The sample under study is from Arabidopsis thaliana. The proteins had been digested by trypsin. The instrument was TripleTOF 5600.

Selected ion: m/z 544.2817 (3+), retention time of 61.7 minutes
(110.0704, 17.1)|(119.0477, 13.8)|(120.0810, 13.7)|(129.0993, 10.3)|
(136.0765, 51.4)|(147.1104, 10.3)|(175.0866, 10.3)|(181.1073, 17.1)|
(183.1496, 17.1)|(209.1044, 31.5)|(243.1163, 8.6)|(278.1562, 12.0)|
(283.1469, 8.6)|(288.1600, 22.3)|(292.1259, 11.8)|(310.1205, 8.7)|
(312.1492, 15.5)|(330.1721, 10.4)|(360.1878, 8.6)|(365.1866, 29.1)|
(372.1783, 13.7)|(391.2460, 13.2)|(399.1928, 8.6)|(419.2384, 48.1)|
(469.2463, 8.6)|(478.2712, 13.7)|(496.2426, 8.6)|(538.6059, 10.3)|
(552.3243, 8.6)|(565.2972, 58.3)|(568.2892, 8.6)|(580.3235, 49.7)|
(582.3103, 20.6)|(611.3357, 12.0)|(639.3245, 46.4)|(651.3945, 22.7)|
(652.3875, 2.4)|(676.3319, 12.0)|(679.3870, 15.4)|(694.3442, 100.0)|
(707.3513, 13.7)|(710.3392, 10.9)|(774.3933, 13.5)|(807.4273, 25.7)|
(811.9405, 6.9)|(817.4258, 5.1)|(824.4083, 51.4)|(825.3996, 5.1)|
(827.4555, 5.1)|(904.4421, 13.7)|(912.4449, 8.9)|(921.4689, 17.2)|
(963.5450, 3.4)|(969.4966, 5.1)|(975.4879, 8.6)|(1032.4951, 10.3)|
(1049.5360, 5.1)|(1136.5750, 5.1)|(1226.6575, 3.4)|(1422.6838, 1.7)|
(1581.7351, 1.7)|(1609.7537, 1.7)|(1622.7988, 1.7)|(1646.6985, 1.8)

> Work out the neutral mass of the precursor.
Applying (m/z − 1.00728) × 3 yields 1629.823 Da.

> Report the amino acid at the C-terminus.
It is lysine (K).

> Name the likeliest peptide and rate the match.
HAPLYGANLESLSMK - almost certain, 99%

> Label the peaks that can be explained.
H immonium: 110.0704
Y immonium: 136.0765
y1: 147.1104
a2: 181.1073
b2: 209.1044
y2: 278.1562
y3: 365.1866
a4: 391.2460
b4: 419.2384
b9++: 469.2463
y4: 478.2712
p-NH3+++: 538.6059
y5: 565.2972
b11-H2O++: 568.2892
b5: 582.3103
b6: 639.3245
y6-H2O: 676.3319
y6: 694.3442
y7: 807.4273
b8: 824.4083
y8-NH3: 904.4421
y8: 921.4689
y9-NH3: 975.4879
y10-NH3: 1032.4951
y10: 1049.5360

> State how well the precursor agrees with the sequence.
The m/z calculates to 544.2801, so the error is +2.9 ppm.

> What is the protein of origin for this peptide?
(thale cress) hypothetical protein (AT9943_LOCUS7649, A0A7G2EBP1), residues 2286 to 2300; it is shared, with other genes numbering 5.